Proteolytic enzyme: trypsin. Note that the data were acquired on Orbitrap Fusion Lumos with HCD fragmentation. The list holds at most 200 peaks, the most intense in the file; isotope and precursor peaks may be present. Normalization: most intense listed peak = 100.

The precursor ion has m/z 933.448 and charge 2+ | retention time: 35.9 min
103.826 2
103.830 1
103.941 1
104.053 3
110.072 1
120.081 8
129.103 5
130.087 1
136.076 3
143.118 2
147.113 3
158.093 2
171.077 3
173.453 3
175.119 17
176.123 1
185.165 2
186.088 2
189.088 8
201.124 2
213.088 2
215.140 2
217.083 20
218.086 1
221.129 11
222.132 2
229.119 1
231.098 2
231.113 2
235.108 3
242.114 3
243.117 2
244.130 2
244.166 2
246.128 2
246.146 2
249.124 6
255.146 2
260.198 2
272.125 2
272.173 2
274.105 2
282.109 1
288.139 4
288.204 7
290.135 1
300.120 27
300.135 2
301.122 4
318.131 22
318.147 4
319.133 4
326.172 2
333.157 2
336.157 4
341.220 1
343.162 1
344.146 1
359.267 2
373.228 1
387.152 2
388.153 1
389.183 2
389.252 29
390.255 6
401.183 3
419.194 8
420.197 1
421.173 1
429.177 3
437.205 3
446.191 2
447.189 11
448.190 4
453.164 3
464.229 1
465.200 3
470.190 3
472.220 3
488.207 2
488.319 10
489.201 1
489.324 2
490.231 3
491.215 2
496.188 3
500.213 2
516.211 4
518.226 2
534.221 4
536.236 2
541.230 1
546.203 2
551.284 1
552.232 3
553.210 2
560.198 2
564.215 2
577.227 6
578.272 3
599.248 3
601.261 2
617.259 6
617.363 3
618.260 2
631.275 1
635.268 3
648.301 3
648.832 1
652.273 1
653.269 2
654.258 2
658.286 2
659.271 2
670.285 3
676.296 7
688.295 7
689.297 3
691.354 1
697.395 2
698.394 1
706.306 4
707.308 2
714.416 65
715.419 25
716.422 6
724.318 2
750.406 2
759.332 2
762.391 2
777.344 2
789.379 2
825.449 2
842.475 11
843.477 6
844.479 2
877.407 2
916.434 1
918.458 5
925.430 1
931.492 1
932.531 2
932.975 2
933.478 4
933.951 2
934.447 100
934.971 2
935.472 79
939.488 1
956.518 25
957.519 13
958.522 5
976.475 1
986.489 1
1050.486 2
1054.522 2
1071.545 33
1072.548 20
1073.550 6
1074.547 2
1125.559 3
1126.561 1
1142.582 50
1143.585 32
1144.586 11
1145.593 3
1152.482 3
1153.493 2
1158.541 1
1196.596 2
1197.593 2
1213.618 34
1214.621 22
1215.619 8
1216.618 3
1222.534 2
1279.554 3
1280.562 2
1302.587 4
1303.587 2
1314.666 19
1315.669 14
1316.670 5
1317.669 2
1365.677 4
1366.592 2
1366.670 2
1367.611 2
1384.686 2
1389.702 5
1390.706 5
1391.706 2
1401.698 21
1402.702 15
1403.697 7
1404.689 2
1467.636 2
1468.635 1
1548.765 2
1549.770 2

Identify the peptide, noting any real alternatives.
SETFSTAADNQPEVTIR, very high, 99%

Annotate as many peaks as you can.
175.12 [y1], 288.20 [y2], 389.25 [y3], 488.32 [y4], 617.36 [y5], 714.42 [y6], 842.48 [y7], 956.52 [y8], 1071.55 [y9], 1142.58 [y10], 1213.62 [y11], 1314.67 [y12], 1401.70 [y13], 1548.77 [y14], 217.08 [b2], 318.13 [b3], 465.20 [b4], 552.23 [b5], 724.32 [b7], 1152.48 [b11], 158.09 [y1-17], 697.40 [y6-17], 825.45 [y7-17], 939.49 [y8-17], 1054.52 [y9-17], 1125.56 [y10-17], 1196.60 [y11-17], 648.83 [y12-18(2+)], 1384.69 [y13-17], 300.12 [b3-18], 447.19 [b4-18], 534.22 [b5-18], 635.27 [b6-18], 706.31 [b7-18], 777.34 [b8-18], 189.09 [a2], 290.14 [a3], 437.21 [a4], 201.12 [VT internal], 213.09 [ET-18 internal], 215.14 [TI internal], 221.13 [TF-28 internal], 229.12 [EV internal], 231.10 [ET internal], 231.11 [TF-18 internal], 235.11 [FS internal], 244.13 [TAA internal], 249.12 [TF internal], 318.15 [TFS-18 internal], 326.17 [PEV internal], 336.16 [TFS internal], 120.08 [imm(F)], 176.12 [y1 iso1], 218.09 [b2 iso1], 222.13 [TF-28 internal iso1], 301.12 [b3-18 iso1], 319.13 [b3 iso1], 390.26 [y3 iso1], 448.19 [b4-18 iso1], 489.32 [y4 iso1], 698.39 [y6-17 iso1], 707.31 [b7-18 iso1], 715.42 [y6 iso1], 716.42 [y6 iso2], 843.48 [y7 iso1], 844.48 [y7 iso2], 957.52 [y8 iso1], 958.52 [y8 iso2], 1072.55 [y9 iso1], 1073.55 [y9 iso2], 1074.55 [y9 iso3], 1126.56 [y10-17 iso1], 1143.59 [y10 iso1], 1144.59 [y10 iso2], 1145.59 [y10 iso3], 1153.49 [b11 iso1], 1197.59 [y11-17 iso1], 1214.62 [y11 iso1], 1215.62 [y11 iso2], 1216.62 [y11 iso3], 1315.67 [y12 iso1], 1316.67 [y12 iso2], 1317.67 [y12 iso3], 1402.70 [y13 iso1], 1403.70 [y13 iso2], 1404.69 [y13 iso3], 1549.77 [y14 iso1]

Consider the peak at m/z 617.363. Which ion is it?
The peak at m/z 617.363 is y5: the last 5 residues (EVTIR), charge 1+.